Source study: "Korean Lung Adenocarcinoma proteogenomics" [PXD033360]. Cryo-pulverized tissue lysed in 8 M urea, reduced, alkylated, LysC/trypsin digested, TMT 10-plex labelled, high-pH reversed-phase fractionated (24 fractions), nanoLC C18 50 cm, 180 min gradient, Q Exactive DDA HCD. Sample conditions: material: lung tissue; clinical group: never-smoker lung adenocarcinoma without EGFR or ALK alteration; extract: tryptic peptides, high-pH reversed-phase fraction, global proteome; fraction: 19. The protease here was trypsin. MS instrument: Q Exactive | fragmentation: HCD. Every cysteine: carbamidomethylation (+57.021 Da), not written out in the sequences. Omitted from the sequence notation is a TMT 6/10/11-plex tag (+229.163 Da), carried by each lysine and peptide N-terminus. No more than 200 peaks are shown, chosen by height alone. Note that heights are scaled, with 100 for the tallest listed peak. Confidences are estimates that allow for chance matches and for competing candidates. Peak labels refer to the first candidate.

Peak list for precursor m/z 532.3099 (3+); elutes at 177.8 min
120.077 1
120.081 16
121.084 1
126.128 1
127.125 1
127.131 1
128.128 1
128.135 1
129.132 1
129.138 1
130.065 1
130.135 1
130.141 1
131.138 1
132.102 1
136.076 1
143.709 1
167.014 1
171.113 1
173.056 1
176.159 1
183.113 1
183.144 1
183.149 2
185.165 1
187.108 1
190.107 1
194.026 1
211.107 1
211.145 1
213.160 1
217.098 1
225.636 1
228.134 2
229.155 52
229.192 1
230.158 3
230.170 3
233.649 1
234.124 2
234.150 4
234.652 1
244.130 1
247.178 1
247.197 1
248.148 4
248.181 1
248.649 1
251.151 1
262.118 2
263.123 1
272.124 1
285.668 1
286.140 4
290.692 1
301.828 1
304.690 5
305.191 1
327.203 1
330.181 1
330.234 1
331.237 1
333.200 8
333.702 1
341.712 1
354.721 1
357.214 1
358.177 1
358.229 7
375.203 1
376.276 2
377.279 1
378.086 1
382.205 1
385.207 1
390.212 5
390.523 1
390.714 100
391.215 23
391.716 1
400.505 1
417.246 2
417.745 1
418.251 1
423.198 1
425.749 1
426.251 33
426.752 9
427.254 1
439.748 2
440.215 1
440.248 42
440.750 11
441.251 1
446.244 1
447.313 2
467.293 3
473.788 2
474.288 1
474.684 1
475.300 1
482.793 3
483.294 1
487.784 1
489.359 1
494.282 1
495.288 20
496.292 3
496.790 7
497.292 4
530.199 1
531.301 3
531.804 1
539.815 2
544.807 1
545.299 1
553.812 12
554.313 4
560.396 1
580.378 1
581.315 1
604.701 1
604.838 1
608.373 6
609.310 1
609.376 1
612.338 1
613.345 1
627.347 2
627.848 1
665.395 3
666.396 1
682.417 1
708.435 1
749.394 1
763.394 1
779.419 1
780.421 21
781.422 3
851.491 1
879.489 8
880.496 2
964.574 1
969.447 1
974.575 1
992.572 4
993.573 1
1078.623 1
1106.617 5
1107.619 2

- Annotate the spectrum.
  132.102 (y(1)), 229.155 (y(2)), 358.229 (b(1)), 495.288 (b(2)), 248.148 (b(2)^2), 608.373 (b(3)), 304.690 (b(3)^2), 665.395 (b(4)), 333.200 (b(4)^2), 780.421 (b(5)), 390.714 (b(5)^2), 879.489 (b(6)), 440.248 (b(6)^2), 992.572 (b(7)), 496.790 (b(7)^2), 1106.617 (b(8)), 553.812 (b(8)^2), 627.347 (b(9)^2), 211.145 (y(2)-H2O), 763.394 (b(5)-NH3), 382.205 (b(5)-NH3^2), 487.784 (b(7)-H2O^2), 544.807 (b(8)-H2O^2), 545.299 (b(8)-NH3^2), 330.234 (a(1)), 467.293 (a(2)), 580.378 (a(3)), 851.491 (a(6)), 964.574 (a(7)), 1078.623 (a(8)), 171.113 (internal LG), 173.056 (internal GD), 185.165 (internal VL-CO), 213.160 (internal VL), 228.134 (internal LN), 234.124 (internal NF-CO), 251.151 (internal HL), 262.118 (internal NF), 272.124 (internal GDV), 286.140 (internal LGD), 327.203 (internal VLN), 375.203 (internal LNF), 385.207 (internal LGDV), 423.198 (internal HLGD), 120.081 (immonium F), 230.170 (cleaved tag), 126.128 (tag reporter), 127.125 (tag reporter), 127.131 (tag reporter), 128.128 (tag reporter), 128.135 (tag reporter), 129.132 (tag reporter), 129.138 (tag reporter), 130.135 (tag reporter), 130.141 (tag reporter), 131.138 (tag reporter), 121.084 (immonium F M+1), 230.158 (y(2) M+1), 248.649 (b(2)^2 M+1), 263.123 (internal NF M+1), 305.191 (b(3)^2 M+1), 331.237 (a(1) M+1), 333.702 (b(4)^2 M+1), 391.215 (b(5)^2 M+1), 391.716 (b(5)^2 M+2), 440.750 (b(6)^2 M+1), 441.251 (b(6)^2 M+2), 496.292 (b(2) M+1), 497.292 (b(7)^2 M+1), 554.313 (b(8)^2 M+1), 609.376 (b(3) M+1), 627.848 (b(9)^2 M+1), 666.396 (b(4) M+1), 781.422 (b(5) M+1), 880.496 (b(6) M+1), 993.573 (b(7) M+1), 1107.619 (b(8) M+1)

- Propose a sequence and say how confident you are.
  QHLGDVLNFLPL
ID confidence: very high, 99%
Other candidates: none in contention

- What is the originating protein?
  Complement C2 (C2, P06681), residues 741 to 752.

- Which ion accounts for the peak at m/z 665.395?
  The signal at m/z 665.395 is annotated b(4): the first 4 residues (QHLG), charge 1+.

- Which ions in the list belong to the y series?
  y1 and y2.